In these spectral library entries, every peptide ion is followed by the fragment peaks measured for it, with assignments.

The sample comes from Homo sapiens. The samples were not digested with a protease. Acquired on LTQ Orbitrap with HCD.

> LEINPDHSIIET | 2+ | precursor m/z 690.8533
110.071	12	Imm-H
120.065	21	y(1)
120.080	22	?
129.102	41	?
136.075	27	?
173.128	6	?
185.091	6	internal PD-CO
197.128	7	?
204.086	15	?
213.086	23	internal PD
215.138	62	a(2)
224.094	8	?
228.133	13	internal IN
231.096	86	y(2)-H2O
243.133	100	b(2)
249.107	9	y(2)
350.145	8	internal PDH
356.217	7	b(3)
437.178	6	internal PDHS
453.718	7	b(8)²⁺
470.258	8	b(4)
487.257	6	?
488.262	6	?
496.264	18	?
499.297	7	?
505.259	6	?
506.272	14	?
522.267	9	?
523.270	10	?
524.240	9	?
524.284	29	?
532.250	8	?
550.260	16	internal PDHSI
617.643	10	?
619.304	6	?
636.310	11	?
639.295	7	?
646.292	10	?
654.320	10	?
655.326	21	?
663.347	12	internal PDHSII
664.298	18	?
672.331	31	?
673.337	34	?
731.297	7	?
749.389	7	?
759.377	7	?
774.379	6	?
777.386	27	?
792.389	20	?
819.398	8	b(7)
859.353	10	?
888.417	16	b(8)-H2O
889.406	9	b(8)-NH3
890.472	13	?
906.427	46	b(8)
911.443	21	y(8)
991.515	10	a(9)
1001.501	31	b(9)-H2O
1019.512	70	b(9)
1025.490	15	y(9)
1072.558	8	?
1132.597	35	b(10)
1138.570	13	y(10)
Confidence in the match: secure, 99%